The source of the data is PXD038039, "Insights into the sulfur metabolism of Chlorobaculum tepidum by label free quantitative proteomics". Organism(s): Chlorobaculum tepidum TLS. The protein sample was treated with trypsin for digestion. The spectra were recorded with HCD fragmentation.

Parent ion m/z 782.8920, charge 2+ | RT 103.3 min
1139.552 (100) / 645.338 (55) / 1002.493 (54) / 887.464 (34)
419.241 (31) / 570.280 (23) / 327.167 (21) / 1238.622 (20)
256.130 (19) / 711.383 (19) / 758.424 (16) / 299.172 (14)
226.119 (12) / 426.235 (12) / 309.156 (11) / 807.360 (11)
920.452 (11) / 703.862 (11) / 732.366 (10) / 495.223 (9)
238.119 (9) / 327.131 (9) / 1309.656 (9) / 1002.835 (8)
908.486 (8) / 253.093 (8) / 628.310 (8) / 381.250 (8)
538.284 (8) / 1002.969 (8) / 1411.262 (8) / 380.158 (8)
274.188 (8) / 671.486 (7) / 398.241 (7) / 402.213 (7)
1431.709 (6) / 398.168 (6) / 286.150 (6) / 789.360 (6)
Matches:
* TGPAVHDEIPEPFR (confidence 0.99)
Mods: none | Molecular formula: C70H105N19O22 | Precursor mass error: +0.8 ppm | Matched intensity: 82% | Source protein: DUF883 domain-containing protein (CT1767, Q8KBL9) | Location: 17-30 | Organism: Chlorobaculum tepidum
Fragment matches: 419.241 y3 | 645.338 y5 | 758.424 y6 | 887.464 y7 | 1002.493 y8 | 1139.552 y9 | 570.280 y9^2 | 1238.622 y10 | 1309.656 y11 | 703.862 y12^2 | 732.366 y13^2 | 256.130 b3 | 327.167 b4 | 426.235 b5 | 807.360 b8 | 920.452 b9 | 402.213 y3-NH3 | 628.310 y5-NH3 | 238.119 b3-H2O | 309.156 b4-H2O | 789.360 b8-H2O | 299.172 a4 | 398.241 a5 | 226.119 int. GPA | 253.093 int. HD | 495.223 int. HDEI